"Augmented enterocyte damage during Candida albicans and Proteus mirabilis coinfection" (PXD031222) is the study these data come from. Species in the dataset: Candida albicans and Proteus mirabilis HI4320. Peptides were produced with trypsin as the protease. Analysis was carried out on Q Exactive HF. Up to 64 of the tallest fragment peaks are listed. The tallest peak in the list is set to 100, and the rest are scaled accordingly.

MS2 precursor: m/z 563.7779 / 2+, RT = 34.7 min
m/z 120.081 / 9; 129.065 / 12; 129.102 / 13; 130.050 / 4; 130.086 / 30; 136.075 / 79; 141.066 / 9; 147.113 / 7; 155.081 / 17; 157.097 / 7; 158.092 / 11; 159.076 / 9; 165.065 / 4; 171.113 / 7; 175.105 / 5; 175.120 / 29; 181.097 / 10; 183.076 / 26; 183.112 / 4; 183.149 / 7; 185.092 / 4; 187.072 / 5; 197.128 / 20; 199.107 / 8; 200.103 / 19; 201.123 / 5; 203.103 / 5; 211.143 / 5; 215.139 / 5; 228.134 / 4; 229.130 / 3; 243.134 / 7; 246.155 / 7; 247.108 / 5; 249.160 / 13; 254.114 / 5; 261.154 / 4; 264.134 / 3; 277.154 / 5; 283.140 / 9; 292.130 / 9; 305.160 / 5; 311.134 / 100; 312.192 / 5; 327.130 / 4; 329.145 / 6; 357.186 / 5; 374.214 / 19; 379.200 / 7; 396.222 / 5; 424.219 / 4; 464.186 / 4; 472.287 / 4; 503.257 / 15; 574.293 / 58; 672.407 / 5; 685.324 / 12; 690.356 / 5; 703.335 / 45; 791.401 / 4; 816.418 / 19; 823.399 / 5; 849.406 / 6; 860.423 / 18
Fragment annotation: 311.134 = b3, 574.293 = y5, 703.335 = y6, 175.120 = y1, 183.076 = b2, 374.214 = y3, 816.418 = y7, 200.103 = AQ internal, 155.081 = a2, 503.257 = y4, 685.324 = y6-18, 158.092 = y1-17, 283.140 = a3, 243.134 = LE internal, 246.155 = y2, 329.145 = AEQ internal, 215.139 = LE-28 internal, 396.222 = a4, 357.186 = y3-17, 165.065 = b2-18, 424.219 = b4, 229.130 = y2-17
Peptide call: [-17.0265]-QAQLEAEQAR (secure)
Chemical formula: C46H75N15O18
Calculated mass: 1125.5415 Da
Backbone bonds with an ion: 8 of 9
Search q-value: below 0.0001
Protein's organism: Proteus mirabilis
Observed mass: 1125.541 Da